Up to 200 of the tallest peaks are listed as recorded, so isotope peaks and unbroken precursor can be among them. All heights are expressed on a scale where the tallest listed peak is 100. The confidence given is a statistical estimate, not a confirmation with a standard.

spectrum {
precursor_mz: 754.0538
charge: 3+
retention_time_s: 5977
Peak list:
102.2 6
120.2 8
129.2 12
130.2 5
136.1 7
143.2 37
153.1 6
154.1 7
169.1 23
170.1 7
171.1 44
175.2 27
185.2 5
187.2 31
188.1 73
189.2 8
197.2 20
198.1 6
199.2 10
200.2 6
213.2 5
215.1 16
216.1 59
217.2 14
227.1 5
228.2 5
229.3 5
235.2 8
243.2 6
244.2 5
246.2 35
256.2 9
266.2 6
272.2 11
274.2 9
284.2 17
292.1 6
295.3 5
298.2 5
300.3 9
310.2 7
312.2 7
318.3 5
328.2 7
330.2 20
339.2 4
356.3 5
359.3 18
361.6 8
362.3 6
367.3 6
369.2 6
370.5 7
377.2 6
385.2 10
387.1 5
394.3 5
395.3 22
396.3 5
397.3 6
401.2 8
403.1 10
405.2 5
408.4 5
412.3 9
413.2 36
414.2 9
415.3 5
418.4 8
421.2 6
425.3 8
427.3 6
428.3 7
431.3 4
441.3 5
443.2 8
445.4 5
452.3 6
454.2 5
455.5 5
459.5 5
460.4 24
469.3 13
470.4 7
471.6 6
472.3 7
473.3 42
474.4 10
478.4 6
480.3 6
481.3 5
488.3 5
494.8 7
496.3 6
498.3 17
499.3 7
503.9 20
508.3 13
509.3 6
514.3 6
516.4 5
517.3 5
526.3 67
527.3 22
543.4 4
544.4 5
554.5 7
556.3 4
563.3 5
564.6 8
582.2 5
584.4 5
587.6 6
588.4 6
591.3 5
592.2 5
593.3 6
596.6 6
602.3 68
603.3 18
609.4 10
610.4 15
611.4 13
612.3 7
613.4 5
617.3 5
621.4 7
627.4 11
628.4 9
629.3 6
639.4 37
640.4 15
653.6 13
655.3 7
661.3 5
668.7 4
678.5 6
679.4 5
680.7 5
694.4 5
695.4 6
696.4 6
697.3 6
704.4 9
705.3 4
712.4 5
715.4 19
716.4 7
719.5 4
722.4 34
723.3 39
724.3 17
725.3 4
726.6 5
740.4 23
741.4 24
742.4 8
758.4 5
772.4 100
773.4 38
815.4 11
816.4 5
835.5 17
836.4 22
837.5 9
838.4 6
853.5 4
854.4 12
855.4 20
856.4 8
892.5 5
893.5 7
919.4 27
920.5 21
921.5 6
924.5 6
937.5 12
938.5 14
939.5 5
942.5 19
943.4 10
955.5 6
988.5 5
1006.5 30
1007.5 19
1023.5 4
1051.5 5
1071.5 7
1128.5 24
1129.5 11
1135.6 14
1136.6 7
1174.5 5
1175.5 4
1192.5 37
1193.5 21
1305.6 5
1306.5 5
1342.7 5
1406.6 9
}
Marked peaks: 175.2: y1; 246.2: y2; 359.3: y3; 473.3: y4; 602.3: y5; 715.4: y6; 772.4: y7; 919.4: y8; 460.4: y8^2+; 1006.5: y9; 503.9: y9^2+; 1135.6: y10; 1192.5: y11; 1305.6: y12; 653.6: y12^2+; 1406.6: y13; 216.1: b2; 412.3: b4; 741.4: b7; 854.4: b8; 955.5: b9; 584.4: y5-18; 610.4: b6-18; 723.3: b7-18; 836.4: b8-18; 937.5: b9-18; 938.5: b9-17; 942.5: b18-18^2+; 188.1: a2; 474.4: y4 iso1; 603.3: y5 iso1; 716.4: y6 iso1; 742.4: b7 iso1; 837.5: b8-18 iso1; 939.5: b9-17 iso1; 1007.5: y9 iso1; 1136.6: y10 iso1; 1193.5: y11 iso1; 1306.5: y12 iso1
Best match: NTPVSELITLGESM(ox)GLENLAR (confident)
Precursor mass error: -0.9 ppm | Explained intensity: 37% | Backbone bonds with an ion: 16 of 20 | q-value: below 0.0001 | Precursor neutral mass: 2259.140 Da

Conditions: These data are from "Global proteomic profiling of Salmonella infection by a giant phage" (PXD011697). The sample: organism: Salmonella enterica serovar Typhimurium; material: cells; medium: M9CA medium with glucose. The peptides come from proteins digested with trypsin. Acquisition was done on Orbitrap Fusion Lumos. The fragment scans are low resolution (about ±0.5 m/z).